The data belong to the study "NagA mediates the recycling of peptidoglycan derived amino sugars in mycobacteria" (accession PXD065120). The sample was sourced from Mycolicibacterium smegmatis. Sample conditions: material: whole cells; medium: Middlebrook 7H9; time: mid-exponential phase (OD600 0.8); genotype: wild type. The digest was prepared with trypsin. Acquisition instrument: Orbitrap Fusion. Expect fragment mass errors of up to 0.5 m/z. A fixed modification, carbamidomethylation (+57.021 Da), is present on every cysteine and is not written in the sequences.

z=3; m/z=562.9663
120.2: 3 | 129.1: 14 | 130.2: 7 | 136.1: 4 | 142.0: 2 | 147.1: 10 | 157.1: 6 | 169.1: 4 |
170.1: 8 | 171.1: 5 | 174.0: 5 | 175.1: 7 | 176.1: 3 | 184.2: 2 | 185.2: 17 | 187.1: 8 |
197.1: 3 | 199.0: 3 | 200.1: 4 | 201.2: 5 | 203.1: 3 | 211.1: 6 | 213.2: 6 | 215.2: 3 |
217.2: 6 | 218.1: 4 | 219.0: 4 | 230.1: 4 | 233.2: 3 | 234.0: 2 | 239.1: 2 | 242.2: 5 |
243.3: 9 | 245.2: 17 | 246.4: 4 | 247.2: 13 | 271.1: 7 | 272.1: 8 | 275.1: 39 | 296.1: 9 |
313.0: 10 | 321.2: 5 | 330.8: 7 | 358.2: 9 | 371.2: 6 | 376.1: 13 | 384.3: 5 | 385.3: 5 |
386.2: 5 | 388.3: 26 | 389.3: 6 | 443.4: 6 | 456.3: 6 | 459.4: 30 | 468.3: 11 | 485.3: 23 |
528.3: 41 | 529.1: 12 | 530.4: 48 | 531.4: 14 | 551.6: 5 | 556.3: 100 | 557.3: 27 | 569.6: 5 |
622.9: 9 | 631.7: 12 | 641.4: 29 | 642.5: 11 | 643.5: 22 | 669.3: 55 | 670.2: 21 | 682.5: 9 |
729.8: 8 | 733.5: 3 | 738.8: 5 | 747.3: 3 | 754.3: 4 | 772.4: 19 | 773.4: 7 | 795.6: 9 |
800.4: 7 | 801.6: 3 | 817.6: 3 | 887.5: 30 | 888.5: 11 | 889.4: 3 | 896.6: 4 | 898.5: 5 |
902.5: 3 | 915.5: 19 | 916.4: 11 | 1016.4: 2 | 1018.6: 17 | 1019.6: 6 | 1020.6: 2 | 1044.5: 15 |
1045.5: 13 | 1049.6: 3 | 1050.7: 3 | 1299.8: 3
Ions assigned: a1 or y1-H2O 129.1 | y1 147.1 | y2-H2O 200.1 | b4²⁺ 243.3 | b2 272.1 | y3 275.1 | y4 388.3 | y4 M+1 389.3 | y5 459.4 | b4-NH3 468.3 | b4 485.3 | a5 528.3 | y6 530.4 | y6 M+1 531.4 | b5 556.3 | b5 M+1 557.3 | b12-H2O²⁺ or a6 641.4 | y7 643.5 | b6 669.3 | b6 M+1 670.2 | y8 772.4 | y8 M+1 773.4 | b7 800.4 | b7 M+1 801.6 | y9 887.5 | y9 M+1 888.5 | b8 915.5 | b8 M+1 916.4 | y10 1018.6 | y10 M+1 1019.6 | b9 1044.5
Putative peptide: RDVNAIMDEIAAIGAK
Confidence: confident
Precursor error: +0.0 ppm | Share of listed intensity explained: 63% | Backbone bonds with an ion: 12 of 15 | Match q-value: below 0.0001 | From protein: ATP phosphoribosyltransferase (hisG, A0QZX1) | Location: 261-276